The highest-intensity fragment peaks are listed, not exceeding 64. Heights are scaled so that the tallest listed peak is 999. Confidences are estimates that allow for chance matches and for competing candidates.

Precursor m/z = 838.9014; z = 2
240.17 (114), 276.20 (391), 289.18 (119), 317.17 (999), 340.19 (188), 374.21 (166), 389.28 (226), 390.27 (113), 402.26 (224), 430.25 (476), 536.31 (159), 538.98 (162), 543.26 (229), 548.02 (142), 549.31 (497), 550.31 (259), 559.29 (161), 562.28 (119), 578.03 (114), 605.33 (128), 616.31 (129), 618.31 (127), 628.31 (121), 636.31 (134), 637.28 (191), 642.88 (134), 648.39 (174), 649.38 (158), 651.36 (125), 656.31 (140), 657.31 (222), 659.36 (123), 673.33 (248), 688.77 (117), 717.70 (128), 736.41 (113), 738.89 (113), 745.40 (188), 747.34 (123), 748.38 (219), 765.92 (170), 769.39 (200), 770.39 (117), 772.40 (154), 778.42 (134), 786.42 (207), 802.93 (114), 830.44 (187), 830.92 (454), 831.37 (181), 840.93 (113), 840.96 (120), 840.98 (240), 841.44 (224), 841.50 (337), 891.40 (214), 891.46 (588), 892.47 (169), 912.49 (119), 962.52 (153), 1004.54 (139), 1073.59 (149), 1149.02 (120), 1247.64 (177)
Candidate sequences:
1. MGQIENLNEVC[+57.0215]LEK: near certain, 99%
Modifications: carbamidomethylation on C11
Theoretical neutral mass: 1675.7909 Da
Cleavages seen: 9 of 13
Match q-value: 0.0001
Protein: Structural maintenance of chromosomes protein 4 (SMC4, Q12267)
Location: 344-357
Neutral mass: 1675.788 Da
Stretches of unproven order: M1-Q3, N8-E9, E13-K14
Peak labels:
  276.20 y2
  289.18 a3
  317.17 b3
  389.28 y3
  402.26 a4
  430.25 b4
  549.31 y4
  559.29 b5
  648.39 y5
  656.31 b6-NH3
  673.33 b6
  769.39 b7-NH3
  770.39 b7-NH3 isotope
  786.42 b7
  891.46 y7
  892.47 y7 isotope
  1004.54 y8
  1247.64 y10

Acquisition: The sample was sourced from Saccharomyces cerevisiae. Sample details: strain: BY4741; material: isolated vacuoles; genotype: vps35 deletion; time: stationary phase. Proteolytic enzyme: trypsin. Expect fragment mass errors of up to 0.5 m/z.